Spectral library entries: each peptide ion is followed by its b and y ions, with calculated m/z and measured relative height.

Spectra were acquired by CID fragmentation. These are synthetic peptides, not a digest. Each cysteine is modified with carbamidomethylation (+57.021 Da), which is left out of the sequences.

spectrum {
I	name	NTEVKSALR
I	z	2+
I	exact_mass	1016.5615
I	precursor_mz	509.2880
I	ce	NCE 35
质荷比        相对强度       归属
--------------------------------
175.1190   10         y1
216.0979   47         b2
287.6872   8          y5^2+
288.2030   8          y2
330.1716   2          b6^2+
337.2214   10         y6^2+
345.1405   30         b3
359.2401   14         y3
401.7427   26         y7^2+
422.2322   2          b8^2+
444.2089   22         b4
446.2722   84         y4
452.2665   62         y8^2+
572.3038   2          b5
574.3671   100        y5
659.3359   4          b6
673.4355   92         y6
730.3730   2          b7
802.4781   56         y7
843.4570   6          b8
903.5258   1          y8
}

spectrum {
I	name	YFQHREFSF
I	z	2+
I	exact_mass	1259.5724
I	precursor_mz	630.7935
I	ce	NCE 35
质荷比        相对强度       归属
--------------------------------
253.1183   9          y2
311.1390   11         b2
343.1689   1          y5^2+
366.6824   2          b5^2+
400.1867   2          y3
411.6983   3          y6^2+
431.2037   13         b6^2+
439.1976   8          b3
475.7276   11         y7^2+
504.7379   66         b7^2+
529.2293   2          y4
548.2540   100        b8^2+
549.2618   30         y8^2+
576.2565   9          b4
685.3304   34         y5
732.3576   12         b5
822.3893   60         y6
861.4002   12         b6
950.4479   31         y7
1008.4686  11         b7
1095.5006  1          b8
1097.5164  2          y8
}

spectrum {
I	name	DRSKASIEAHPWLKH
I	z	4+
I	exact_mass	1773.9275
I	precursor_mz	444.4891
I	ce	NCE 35
质荷比        相对强度       归属
--------------------------------
133.0901   1          y3^3+
156.0768   42         y1
163.0923   1          b4^3+
180.0873   1          b3^2+
195.1165   1          y4^3+
199.1315   1          y3^2+
244.1348   2          b4^2+
253.4767   1          b7^3+
272.1353   3          b2
273.1538   1          y6^3+
279.6534   4          b5^2+
284.1717   12         y2
292.1712   1          y4^2+
296.4909   1          b8^3+
320.1699   1          b9^3+
323.1694   5          b6^2+
339.8470   3          y8^3+
340.6976   80         y5^2+
359.1674   2          b3
365.8562   12         b10^3+
377.5417   3          y9^3+
379.7114   4          b7^2+
397.2558   20         y3
398.2072   7          b11^3+
409.2270   6          y6^2+
430.2314   19         y11^3+
444.7456   1          y7^2+
460.2336   13         b12^3+
479.7513   3          b9^2+
487.2623   10         b4
497.9283   30         b13^3+
509.2669   8          y8^2+
540.6266   41         b14^3+
548.2807   100        b10^2+
553.9741   3          y14^3+
558.2994   4          b5
565.8089   8          y9^2+
583.3351   6          y4
596.8071   3          b11^2+
609.3250   11         y10^2+
645.3315   4          b6
680.3879   9          y5
689.8467   10         b12^2+
746.3888   50         b13^2+
752.4070   1          y13^2+
758.4155   1          b7
810.4363   1          b14^2+
817.4468   1          y6
830.4575   1          y14^2+
887.4581   1          b8
888.4839   1          y7
958.4952   1          b9
1017.5265  1          y8
1095.5542  1          b10
1192.6069  1          b11
}

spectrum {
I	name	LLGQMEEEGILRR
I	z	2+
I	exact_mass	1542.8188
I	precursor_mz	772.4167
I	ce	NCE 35
质荷比        相对强度       归属
--------------------------------
227.1754   5          b2
284.1969   4          b3
331.2201   3          y2
372.2298   12         y6^2+
412.2554   9          b4
436.7511   16         y7^2+
444.3041   4          y3
501.2724   9          y8^2+
543.2960   8          b5
557.3882   7          y4
566.7926   10         y9^2+
614.4097   100        y5
630.8219   9          y10^2+
659.3326   46         y11^2+
672.3385   12         b6
685.3608   3          b12^2+
715.8746   40         y12^2+
743.4523   64         y6
801.3811   13         b7
872.4948   39         y7
930.4237   18         b8
987.4452   6          b9
1001.5374  7          y8
1100.5293  6          b10
1132.5779  7          y9
1213.6133  2          b11
1260.6365  1          y10
1317.6580  5          y11
1369.7144  59         b12
1430.7421  1          y12
}

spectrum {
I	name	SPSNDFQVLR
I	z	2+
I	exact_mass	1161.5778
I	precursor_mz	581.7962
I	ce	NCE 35
质荷比        相对强度       归属
--------------------------------
175.1190   7          y1
185.0921   6          b2
272.1241   8          b3
288.2030   16         y2
386.1670   11         b4
387.2714   98         y3
389.2163   1          y6^2+
446.2378   3          y7^2+
489.7538   14         y8^2+
501.1940   20         b5
515.3300   23         y4
538.2802   51         y9^2+
648.2624   3          b6
662.3984   58         y5
776.3210   4          b7
777.4254   100        y6
875.3893   5          b8
891.4683   27         y7
978.5003   33         y8
988.4734   8          b9
1075.5531  1          y9
}

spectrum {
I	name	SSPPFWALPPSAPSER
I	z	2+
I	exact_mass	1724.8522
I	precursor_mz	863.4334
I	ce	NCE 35
质荷比        相对强度       归属
--------------------------------
272.1241   1          b3
304.1616   1          y2
369.1768   1          b4
391.1936   1          y3
477.2562   1          y9^2+
488.2463   4          y4
516.2453   1          b5
559.2834   5          y5
605.8144   1          y11^2+
646.3155   1          y6
679.3486   1          y12^2+
702.3246   7          b6
727.8750   3          y13^2+
743.3682   3          y7
773.3617   8          b7
776.4014   100        y14^2+
819.9174   1          y15^2+
840.4210   94         y8
886.4457   38         b8
953.5051   11         y9
983.4985   2          b9
1024.5422  9          y10
1080.5513  1          b10
1167.5834  2          b11
1210.6215  3          y11
1238.6205  4          b12
1335.6732  1          b13
1357.6899  1          y12
1422.7052  1          b14
1454.7427  1          y13
1551.7478  1          b15
1551.7954  1          y14
1638.8275  1          y15
}

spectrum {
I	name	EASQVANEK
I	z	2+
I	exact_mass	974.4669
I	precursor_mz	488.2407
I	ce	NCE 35
质荷比        相对强度       归属
--------------------------------
147.1128   3          y1
201.0870   10         b2
231.1214   3          y4^2+
276.1554   10         y2
288.1190   3          b3
344.6848   15         y6^2+
388.2009   18         y7^2+
390.1983   39         y3
416.1776   9          b4
423.7194   4          y8^2+
461.2354   100        y4
515.2460   8          b5
560.3038   43         y5
586.2831   11         b6
688.3624   8          y6
775.3945   9          y7
829.3687   2          b8
846.4316   3          y8
}

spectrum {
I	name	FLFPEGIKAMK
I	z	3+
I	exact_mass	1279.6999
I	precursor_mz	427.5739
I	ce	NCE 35
质荷比        相对强度       归属
--------------------------------
147.1128   1          y1
175.0988   1          y3^2+
239.1463   1          y4^2+
261.1598   10         b2
278.1533   1          y2
324.1991   2          y6^2+
349.1904   1          y3
388.7204   1          y7^2+
408.2282   1          b3
437.2468   10         y8^2+
477.2854   1          y4
502.2842   1          b9^2+
505.2809   1          b4
510.7810   100        y9^2+
567.3230   5          y10^2+
567.8044   3          b10^2+
590.3694   1          y5
634.3235   1          b5
647.3909   1          y6
691.3450   1          b6
776.4335   1          y7
804.4291   1          b7
873.4863   1          y8
932.5240   1          b8
1003.5612  1          b9
}

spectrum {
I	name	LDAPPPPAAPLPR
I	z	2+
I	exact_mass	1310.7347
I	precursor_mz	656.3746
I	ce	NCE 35
质荷比        相对强度       归属
--------------------------------
229.1183   1          b2
272.1717   1          y2
300.1554   1          b3
385.2558   1          y3
397.2082   3          b4
409.7478   3          y8^2+
458.2742   5          y9^2+
482.3085   3          y4
494.2609   1          b5
506.8005   100        y10^2+
542.3191   23         y11^2+
553.3456   2          y5
591.3137   1          b6
599.8326   1          y12^2+
624.3828   1          y6
688.3665   1          b7
721.4355   1          y7
759.4036   2          b8
818.4883   3          y8
830.4407   2          b9
915.5411   16         y9
927.4935   1          b10
1012.5938  3          y10
1040.5775  1          b11
1083.6310  1          y11
1137.6302  1          b12
1198.6578  1          y12
}